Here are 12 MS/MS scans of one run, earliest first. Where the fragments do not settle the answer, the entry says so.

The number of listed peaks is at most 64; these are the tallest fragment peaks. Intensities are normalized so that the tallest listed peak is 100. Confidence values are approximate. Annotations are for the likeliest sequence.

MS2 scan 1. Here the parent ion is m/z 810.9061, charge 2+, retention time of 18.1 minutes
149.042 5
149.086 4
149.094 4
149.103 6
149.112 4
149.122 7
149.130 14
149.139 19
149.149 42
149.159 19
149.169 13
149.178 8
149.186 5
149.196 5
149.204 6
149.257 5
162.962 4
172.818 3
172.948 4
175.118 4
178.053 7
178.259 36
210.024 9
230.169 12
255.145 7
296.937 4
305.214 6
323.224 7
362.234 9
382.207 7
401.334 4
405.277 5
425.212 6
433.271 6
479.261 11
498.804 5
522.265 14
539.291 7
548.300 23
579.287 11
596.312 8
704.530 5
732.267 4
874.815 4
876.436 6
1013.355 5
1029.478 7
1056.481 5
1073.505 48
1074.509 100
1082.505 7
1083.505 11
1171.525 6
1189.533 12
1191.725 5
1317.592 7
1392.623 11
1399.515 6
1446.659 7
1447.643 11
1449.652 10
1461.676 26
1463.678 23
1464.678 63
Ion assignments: 1073.505: y11 | 548.300: b3 | 522.265: y5-17 | 579.287: y6-17 | 362.234: b1 | 596.312: y6 | 539.291: y5 | 1082.505: b9 | 255.145: y2-17 | 433.271: b2 | 876.436: b7-18 | 305.214: intact tag | 425.212: y4-17 | 1056.481: y11-17 | 405.277: a2 | 175.118: y1
Best hit: [+304.2071]-GADGTSTMGPP[+15.9949]GPR
Estimated confidence: 40%
Other candidates: none close
Observed mass: 1619.798 Da

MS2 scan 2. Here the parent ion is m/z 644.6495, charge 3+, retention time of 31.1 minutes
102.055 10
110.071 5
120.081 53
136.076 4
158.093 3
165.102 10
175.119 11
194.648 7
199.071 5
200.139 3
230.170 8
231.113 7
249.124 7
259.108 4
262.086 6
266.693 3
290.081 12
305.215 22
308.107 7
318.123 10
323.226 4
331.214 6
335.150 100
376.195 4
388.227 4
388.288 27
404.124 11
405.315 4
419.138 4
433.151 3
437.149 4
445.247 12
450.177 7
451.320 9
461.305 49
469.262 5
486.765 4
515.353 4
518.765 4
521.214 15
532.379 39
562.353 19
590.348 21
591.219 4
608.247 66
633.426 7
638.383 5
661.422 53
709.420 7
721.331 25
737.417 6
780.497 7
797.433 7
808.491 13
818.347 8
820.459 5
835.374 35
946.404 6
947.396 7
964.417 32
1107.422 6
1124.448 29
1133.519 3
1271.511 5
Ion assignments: 335.150: y2 | 608.247: y5 | 661.422: b3 | 120.081: immonium F | 532.379: b2 | 835.374: y7 | 964.417: y8 | 1124.448: y9 | 721.331: y6 | 305.215: intact tag | 562.353: int(K[+304.2071]E) | 521.214: y4 | 808.491: b4 | 290.081: int(C[+57.0215]E) | 175.119: y1 | 404.124: int(C[+57.0215]EN) | 318.123: y2-17 | 102.055: immonium E | 818.347: y7-17 | 308.107: int(FC[+57.0215]) | 947.396: y8-17 | 780.497: a4 | 633.426: a3 | 709.420: int(K[+304.2071]EF) | 450.177: y3 | 262.086: int(C[+57.0215]E-28) | 1107.422: y9-17 | 331.214: b3(2+) | 946.404: y8-18 | 1271.511: y10 | 437.149: int(EFC[+57.0215]) | 419.138: int(EFC[+57.0215]-18) | 515.353: b2-17 | 591.219: y5-17 | 266.693: b2(2+) | 433.151: y3-17 | 158.093: y1-17
Best hit: VK[+304.2071]EFC[+57.0215]ENLSADC[+57.0215]R
Estimated confidence: 99%
Other candidates: none close
Precursor mass error: +3.4 ppm
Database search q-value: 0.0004
Observed mass: 1930.927 Da

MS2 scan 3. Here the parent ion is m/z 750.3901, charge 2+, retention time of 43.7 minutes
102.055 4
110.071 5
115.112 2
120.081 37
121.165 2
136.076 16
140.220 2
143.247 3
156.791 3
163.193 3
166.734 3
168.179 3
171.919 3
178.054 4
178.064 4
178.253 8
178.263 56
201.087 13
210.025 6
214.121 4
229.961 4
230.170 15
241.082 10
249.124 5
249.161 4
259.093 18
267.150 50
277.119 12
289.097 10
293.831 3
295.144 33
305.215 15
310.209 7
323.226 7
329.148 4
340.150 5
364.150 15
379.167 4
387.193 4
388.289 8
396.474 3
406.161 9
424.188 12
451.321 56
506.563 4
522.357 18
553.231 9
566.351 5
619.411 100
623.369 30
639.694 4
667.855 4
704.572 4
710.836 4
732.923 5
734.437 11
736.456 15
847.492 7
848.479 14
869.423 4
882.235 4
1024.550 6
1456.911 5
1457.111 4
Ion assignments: 619.411: y3 | 451.321: y1 | 267.150: a2 | 120.081: immonium F | 295.144: b2 | 522.357: y2 | 259.093: int(EE) | 305.215: intact tag | 848.479: y5 | 277.119: int(FE) | 424.188: b3 | 734.437: y4 | 241.082: int(EE-18) | 406.161: int(FEE) | 553.231: b4 | 249.124: int(FE-28) | 667.855: y9-18(2+) | 329.148: int(VND) | 102.055: immonium E | 214.121: int(VN)
Best hit: FFEEVNDPAK[+304.2071]
Estimated confidence: 99%
Other candidates: none close
Precursor mass error: +1.9 ppm
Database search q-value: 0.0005
Observed mass: 1498.766 Da

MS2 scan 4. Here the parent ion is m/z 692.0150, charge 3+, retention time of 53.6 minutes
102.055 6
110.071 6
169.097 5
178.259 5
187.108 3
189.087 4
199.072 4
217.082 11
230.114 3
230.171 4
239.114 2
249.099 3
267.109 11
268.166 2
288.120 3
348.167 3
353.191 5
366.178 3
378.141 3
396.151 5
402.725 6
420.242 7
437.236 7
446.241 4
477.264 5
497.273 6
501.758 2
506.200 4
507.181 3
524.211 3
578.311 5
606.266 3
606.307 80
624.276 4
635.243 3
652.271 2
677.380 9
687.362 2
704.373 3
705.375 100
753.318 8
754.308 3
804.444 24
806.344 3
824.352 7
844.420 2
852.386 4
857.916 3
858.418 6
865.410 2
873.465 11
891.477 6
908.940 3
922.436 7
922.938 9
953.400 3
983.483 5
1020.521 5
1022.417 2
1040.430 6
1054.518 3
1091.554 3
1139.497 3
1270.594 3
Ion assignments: 705.375: b4 | 606.307: b3 | 804.444: b5 | 267.109: int(Q[+0.9840]H) | 873.465: b6-18 | 217.082: int(SE) | 677.380: a4 | 922.938: b14(2+) isotope | 420.242: b1 | 922.436: b14(2+) | 110.071: immonium H | 497.273: y4 | 102.055: immonium E | 891.477: b6 | 858.418: b13(2+) isotope | 1020.521: b7 | 477.264: b2 | 396.151: int(Q[+0.9840]HE) | 578.311: a3 | 983.483: y8 | 169.097: int(VS-18) | 189.087: int(SE-28) | 199.072: int(SE-18) | 378.141: int(Q[+0.9840]HE-18) | 1091.554: b8 | 187.108: int(VS) | 288.120: int(SEA) | 366.178: int(HEV) | 1054.518: y9 | 857.916: b13(2+) | 230.114: int(TQ) | 1270.594: y11 | 524.211: int(QQ[+0.9840]HE) | 348.167: int(HEV-18) | 239.114: int(Q[+0.9840]H-28) | 687.362: b4-18 | 865.410: y7-17
Best hit: [+304.2071]-DGEVVSEATQQQ[+0.9840]HEVL
Estimated confidence: 40%
Other candidates: [+304.2071]-DGEVVSEATQQ[+0.9840]QHEVL - 40%; [+304.2071]-DGEVVSEATQ[+0.9840]QQHEVL - 15%
Too few site-determining ions to place the modification firmly.
Observed mass: 2073.023 Da

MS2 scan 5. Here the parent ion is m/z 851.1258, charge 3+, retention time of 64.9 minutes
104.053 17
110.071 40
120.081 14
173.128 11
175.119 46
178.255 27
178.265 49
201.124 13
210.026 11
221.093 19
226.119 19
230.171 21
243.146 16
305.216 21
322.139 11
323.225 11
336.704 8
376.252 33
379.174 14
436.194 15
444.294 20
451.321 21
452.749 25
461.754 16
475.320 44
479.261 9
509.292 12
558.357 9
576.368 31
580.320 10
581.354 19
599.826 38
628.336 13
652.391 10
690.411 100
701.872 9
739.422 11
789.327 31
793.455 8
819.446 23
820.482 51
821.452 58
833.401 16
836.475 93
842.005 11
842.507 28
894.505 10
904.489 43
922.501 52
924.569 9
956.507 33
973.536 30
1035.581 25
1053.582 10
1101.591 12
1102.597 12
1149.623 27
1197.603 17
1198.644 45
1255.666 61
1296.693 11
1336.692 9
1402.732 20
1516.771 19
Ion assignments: 690.411: b4 | 836.475: y8 | 1255.666: y12 | 821.452: b5 | 922.501: b6 | 175.119: y1 | 1198.644: y11 | 475.320: b2 | 904.489: b6-18 | 110.071: immonium H | 599.826: y11(2+) | 376.252: b1 | 956.507: y9-17 | 576.368: b3 | 973.536: y9 | 1149.623: b8 | 1035.581: b7 | 819.446: y8-17 | 305.216: intact tag | 1402.732: y13 | 444.294: y4 | 226.119: int(PQ) | 581.354: y5 | 1516.771: y14 | 104.053: immonium M | 379.174: int(QHP[+15.9949]) | 120.081: immonium F | 628.336: y12(2+) | 201.124: int(VT) | 1102.597: y10 isotope | 1101.591: y10 | 1296.693: b9 | 173.128: int(VT-28) | 894.505: a6 | 652.391: y6 | 558.357: b3-18 | 701.872: y13(2+) | 1336.692: b10-17 | 793.455: a5
Best hit: [+304.2071]-AVTNMTLNFGPQHP[+15.9949]AAHGVLR
Estimated confidence: 40%
Other candidates: [+304.2071]-AVTNMTLNFGPQHPAAH[+15.9949]GVLR - 15%; [+304.2071]-AVTNMTLNFGPQH[+15.9949]PAAHGVLR - 5%
Too few site-determining ions to place the modification firmly.
Observed mass: 2550.356 Da

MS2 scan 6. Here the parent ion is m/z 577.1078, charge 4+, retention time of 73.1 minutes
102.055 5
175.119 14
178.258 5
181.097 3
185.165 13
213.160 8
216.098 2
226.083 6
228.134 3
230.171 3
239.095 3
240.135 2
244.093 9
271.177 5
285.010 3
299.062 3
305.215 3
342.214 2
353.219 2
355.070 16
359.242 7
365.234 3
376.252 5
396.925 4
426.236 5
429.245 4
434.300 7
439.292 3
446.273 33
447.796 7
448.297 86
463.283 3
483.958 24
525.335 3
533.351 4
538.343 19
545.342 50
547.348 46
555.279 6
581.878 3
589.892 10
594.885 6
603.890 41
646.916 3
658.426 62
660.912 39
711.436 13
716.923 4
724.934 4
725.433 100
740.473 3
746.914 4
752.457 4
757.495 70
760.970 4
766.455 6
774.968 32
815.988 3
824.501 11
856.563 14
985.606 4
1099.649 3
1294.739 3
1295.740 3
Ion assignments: 725.433: b8(2+) | 448.297: b3(2+) | 757.495: y7 | 658.426: y6 | 545.342: y5 | 547.348: b5(2+) | 603.890: b6(2+) | 660.912: b7(2+) | 446.273: y4 | 774.968: b9(2+) | 538.343: b5-18(2+) | 175.119: y1 | 856.563: y8 | 185.165: int(VI-28) | 824.501: b10(2+) | 244.093: int(NE) | 213.160: int(VI) | 359.242: y3 | 766.455: b9-17(2+) | 226.083: int(NE-18) | 594.885: b6-18(2+) | 555.279: int(PTLNE) | 426.236: int(PTLN) | 271.177: y2-17 | 102.055: immonium E | 376.252: b1 | 716.923: b8-17(2+) | 429.245: y4-17 | 985.606: y9 | 305.215: intact tag | 815.988: b10-17(2+) | 463.283: b2 | 740.473: y7-17 | 1099.649: y10 | 228.134: int(LN) | 439.292: b3-18(2+) | 342.214: y3-17 | 216.098: int(NE-28)
Best hit: [+304.2071]-ASK[+304.2071]PTLNEVVIVSAIR
Estimated confidence: 99%
Other candidates: none close
Precursor mass error: -0.2 ppm
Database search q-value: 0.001
Observed mass: 2304.402 Da

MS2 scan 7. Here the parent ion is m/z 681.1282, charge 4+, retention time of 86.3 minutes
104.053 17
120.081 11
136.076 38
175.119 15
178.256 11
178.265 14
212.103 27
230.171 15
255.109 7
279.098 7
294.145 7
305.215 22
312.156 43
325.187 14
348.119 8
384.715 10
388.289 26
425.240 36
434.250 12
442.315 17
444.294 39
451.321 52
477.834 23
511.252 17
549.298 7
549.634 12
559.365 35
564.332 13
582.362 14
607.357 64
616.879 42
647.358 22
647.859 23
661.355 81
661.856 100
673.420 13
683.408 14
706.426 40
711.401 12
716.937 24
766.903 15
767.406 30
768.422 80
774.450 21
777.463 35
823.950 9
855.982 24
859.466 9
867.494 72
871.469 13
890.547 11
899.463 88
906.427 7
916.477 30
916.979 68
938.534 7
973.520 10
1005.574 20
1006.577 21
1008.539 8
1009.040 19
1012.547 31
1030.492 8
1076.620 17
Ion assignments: 661.856: b9(2+) isotope | 661.355: b9(2+) | 607.357: y5 | 706.426: y6 | 444.294: y4 | 136.076: immonium Y | 777.463: y7 | 916.477: b14(2+) | 305.215: intact tag | 1006.577: y9 isotope | 1005.574: y9 | 1076.620: y10 | 511.252: int(PNLAD) | 104.053: immonium M | 175.119: y1 | 766.903: b11(2+) | 325.187: int(PNL) | 549.634: b12(3+) isotope | 120.081: immonium F | 890.547: y8 | 1008.539: b16(2+) | 255.109: b2-17 | 549.298: b12(3+)
Best hit: DRPFMGGQK[+304.2071]PNLADLAVYGVLR
Estimated confidence: 90%
Other candidates: none close
Precursor mass error: +2.9 ppm
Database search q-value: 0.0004
Observed mass: 2720.484 Da

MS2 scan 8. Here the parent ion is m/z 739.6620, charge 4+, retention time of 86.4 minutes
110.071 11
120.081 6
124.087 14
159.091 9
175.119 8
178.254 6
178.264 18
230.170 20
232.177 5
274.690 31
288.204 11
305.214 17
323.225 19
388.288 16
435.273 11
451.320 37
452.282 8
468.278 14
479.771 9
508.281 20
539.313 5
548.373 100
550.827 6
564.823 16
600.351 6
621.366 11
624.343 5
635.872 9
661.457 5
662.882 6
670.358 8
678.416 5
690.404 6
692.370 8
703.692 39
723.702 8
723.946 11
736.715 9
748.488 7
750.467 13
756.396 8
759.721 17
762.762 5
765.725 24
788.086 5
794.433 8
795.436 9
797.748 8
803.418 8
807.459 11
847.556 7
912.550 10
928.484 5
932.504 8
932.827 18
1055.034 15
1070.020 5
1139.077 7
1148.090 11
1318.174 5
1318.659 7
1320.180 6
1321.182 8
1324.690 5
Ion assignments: 548.373: y2 | 451.320: y1 | 274.690: y2(2+) | 305.214: intact tag | 1055.034: b14(2+) | 1148.090: b16(2+) | 795.436: b9(2+) | 670.358: b3 | 452.282: b1 | 847.556: y5 | 1139.077: b16-18(2+) | 748.488: y4 | 120.081: immonium F | 539.313: b2 | 661.457: y3 | 928.484: b12-17(2+) | 762.762: y16(3+)
Best hit: [+304.2071]-FSMPGFK[+304.2071]GEGPEVDVSLPK[+304.2071] with a sodium ion in place of a proton (+21.982 Da) (unlocalised)
Estimated confidence: 90%
Other candidates: none close
Observed mass: 2954.619 Da

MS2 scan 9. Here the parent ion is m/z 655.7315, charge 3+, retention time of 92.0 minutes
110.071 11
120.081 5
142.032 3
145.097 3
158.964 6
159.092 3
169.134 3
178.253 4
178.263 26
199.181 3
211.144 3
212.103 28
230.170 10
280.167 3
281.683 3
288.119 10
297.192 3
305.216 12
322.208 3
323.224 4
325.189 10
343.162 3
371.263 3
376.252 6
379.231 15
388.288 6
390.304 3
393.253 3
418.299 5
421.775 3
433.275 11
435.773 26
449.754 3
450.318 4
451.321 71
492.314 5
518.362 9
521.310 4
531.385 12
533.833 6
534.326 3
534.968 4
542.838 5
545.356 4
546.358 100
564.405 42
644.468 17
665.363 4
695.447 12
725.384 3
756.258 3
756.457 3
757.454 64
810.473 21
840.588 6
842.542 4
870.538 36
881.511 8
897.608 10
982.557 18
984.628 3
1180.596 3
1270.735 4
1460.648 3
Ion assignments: 546.358: b3 | 451.321: y1 | 757.454: b5 | 564.405: y2 | 870.538: b6 | 212.103: int(PN) | 810.473: y4 | 982.557: y6 | 695.447: y3 | 305.216: intact tag | 433.275: b2 | 325.189: int(IPN) | 288.119: int(TAD) | 518.362: a3 | 881.511: y5 | 376.252: b1 | 842.542: a6 | 1270.735: b10 | 211.144: int(IP)
Best hit: [+304.2071]-AGIPNLITADMIK[+304.2071]
Estimated confidence: 99%
Other candidates: none close
Precursor mass error: +5.1 ppm
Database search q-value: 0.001
Observed mass: 1964.173 Da

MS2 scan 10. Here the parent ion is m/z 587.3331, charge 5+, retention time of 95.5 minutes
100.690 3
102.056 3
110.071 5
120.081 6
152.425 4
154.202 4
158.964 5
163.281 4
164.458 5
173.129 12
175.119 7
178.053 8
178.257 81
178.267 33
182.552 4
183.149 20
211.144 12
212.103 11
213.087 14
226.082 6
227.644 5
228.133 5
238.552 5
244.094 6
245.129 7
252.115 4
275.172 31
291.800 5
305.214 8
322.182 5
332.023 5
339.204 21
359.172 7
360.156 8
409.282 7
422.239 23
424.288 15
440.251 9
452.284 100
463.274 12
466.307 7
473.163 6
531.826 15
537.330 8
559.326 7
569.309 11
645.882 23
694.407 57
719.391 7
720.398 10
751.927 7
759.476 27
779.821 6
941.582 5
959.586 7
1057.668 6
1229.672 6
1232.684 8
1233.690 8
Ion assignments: 452.284: b1 | 694.407: y9(2+) | 759.476: b4 | 645.882: y8(2+) | 424.288: a1 | 531.826: y6(2+) | 463.274: y9(3+) | 305.214: intact tag | 959.586: b6 | 409.282: y4(2+) | 175.119: y1 | 466.307: y5(2+) | 751.927: y10(2+) | 120.081: immonium F | 473.163: int(NEND) | 941.582: b6-18 | 102.056: immonium E
Best hit: [+304.2071]-FPPLISINENDPDLMNPIK[+304.2071]R picked at isotope +1
Estimated confidence: 95%
Other candidates: none close
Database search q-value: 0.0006
Observed mass: 2931.629 Da (M+1 peak)

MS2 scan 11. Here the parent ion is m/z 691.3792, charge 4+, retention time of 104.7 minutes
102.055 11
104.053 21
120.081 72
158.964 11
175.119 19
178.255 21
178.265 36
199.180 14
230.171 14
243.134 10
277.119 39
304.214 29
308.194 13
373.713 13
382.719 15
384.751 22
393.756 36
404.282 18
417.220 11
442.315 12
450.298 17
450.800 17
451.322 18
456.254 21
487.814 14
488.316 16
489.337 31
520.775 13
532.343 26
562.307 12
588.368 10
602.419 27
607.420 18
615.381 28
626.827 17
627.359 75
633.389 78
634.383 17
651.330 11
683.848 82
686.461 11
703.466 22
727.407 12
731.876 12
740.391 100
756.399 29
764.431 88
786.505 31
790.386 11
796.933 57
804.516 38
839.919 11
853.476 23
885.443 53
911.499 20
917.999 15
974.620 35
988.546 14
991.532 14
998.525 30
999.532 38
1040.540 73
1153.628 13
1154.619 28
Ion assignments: 740.391: y10(2+) | 683.848: y9(2+) | 633.389: b3 | 120.081: immonium F | 796.933: y11(2+) | 304.214: y2(2+) | 615.381: b3-18 | 532.343: b2 | 853.476: y12(2+) | 104.053: immonium M | 175.119: y1 | 607.420: y2 | 404.282: b1 | 626.827: y8(2+) | 917.999: y13(2+) | 991.532: y14(2+) | 731.876: y10-17(2+) | 562.307: y7(2+) | 102.055: immonium E
Best hit: [+304.2071]-VQTM[+15.9949]FEILLNENSEADK[+304.2071]R picked at isotope +1
Estimated confidence: 90%
Other candidates: none close
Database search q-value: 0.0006
Observed mass: 2761.488 Da (M+1 peak)

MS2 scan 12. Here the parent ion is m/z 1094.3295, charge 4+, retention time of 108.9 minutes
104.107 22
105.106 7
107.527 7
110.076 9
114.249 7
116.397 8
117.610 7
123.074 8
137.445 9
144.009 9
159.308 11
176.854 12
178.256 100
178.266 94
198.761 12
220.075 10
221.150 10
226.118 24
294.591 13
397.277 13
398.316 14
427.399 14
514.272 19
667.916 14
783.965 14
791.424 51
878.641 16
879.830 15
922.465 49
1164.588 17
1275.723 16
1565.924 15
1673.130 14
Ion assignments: 791.424: b5 | 922.465: b6 | 514.272: y4 | 1164.588: b8 | 1275.723: y19(2+) | 1565.924: y11
Best hit: [+304.2071]-EGNSVMLEC[+57.0215]LISGEPQPVVMWFHNGVLVK[+304.2071]PNQR picked at isotope +1
Estimated confidence: 60%
Other candidates: none close
Observed mass: 4373.289 Da (M+1 peak)

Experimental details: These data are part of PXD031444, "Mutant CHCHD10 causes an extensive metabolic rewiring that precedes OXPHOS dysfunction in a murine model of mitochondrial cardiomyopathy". The sample under study is from Mus musculus. Experimental condition: material: heart. Digestion: trypsin. Peptides were fragmented with HCD and the spectra were recorded on Orbitrap Fusion Lumos.